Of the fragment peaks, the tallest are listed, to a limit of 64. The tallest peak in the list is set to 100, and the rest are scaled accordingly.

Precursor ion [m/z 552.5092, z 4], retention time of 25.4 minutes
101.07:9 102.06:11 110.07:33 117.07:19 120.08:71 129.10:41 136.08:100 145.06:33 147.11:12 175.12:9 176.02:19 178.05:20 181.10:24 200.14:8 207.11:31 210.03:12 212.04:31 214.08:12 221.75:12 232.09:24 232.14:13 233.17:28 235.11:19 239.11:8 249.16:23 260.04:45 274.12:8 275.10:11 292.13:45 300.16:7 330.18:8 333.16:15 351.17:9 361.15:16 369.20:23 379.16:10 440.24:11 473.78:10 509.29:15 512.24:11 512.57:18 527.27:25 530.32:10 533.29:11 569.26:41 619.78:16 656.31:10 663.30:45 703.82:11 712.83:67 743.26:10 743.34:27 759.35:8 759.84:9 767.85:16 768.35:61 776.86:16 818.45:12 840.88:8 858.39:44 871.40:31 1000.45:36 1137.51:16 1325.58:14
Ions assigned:
175.12	y1 +R
232.14	y2 +G
369.20	y3 +H
440.24	y4 +A
527.27	y5 +S
656.31	y6 +E
743.34	y7 +S
871.40	y8 +Q
1000.45	y9 +E
1137.51	y10 +H
569.26	y10 2+
619.78	y11 2+ +T
1325.58	y12 +S
663.30	y12 2+
712.83	y13 2+ +V
776.86	y14 2+ +Q
858.39	y15 2+ +Y
145.06	b2 +SG
232.09	b3 +S
379.16	b4 +F
840.88	b15 2+
703.82	y13-H2O 2+
768.35	y14-NH3 2+
214.08	b3-H2O
361.15	b4-H2O
767.85	b14-NH3 2+
117.07	a2
351.17	a4
207.11	internal SF-CO
235.11	internal SF
239.11	internal TH
292.13	internal YQ
101.07	imm Q
102.06	imm E
110.07	imm H
120.08	imm F
136.08	imm Y
Call: SGSFIYQVSTHEQSESAHGR
Assignment confidence: 50%
Other candidates: SGSFLYQVSTHEQSESAHGR, probability 50%
Leucine and isoleucine cannot be told apart here.
Neutral mass: 2206.008 Da

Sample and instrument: Sample origin: Homo sapiens. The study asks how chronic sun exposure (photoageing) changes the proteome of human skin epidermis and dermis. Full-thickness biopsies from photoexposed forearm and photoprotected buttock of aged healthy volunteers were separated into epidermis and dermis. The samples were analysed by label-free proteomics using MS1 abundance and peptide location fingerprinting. Sample details: material: skin epidermis. Proteins were proteolysed with trypsin. The instrument was Q Exactive, and the fragmentation method was HCD.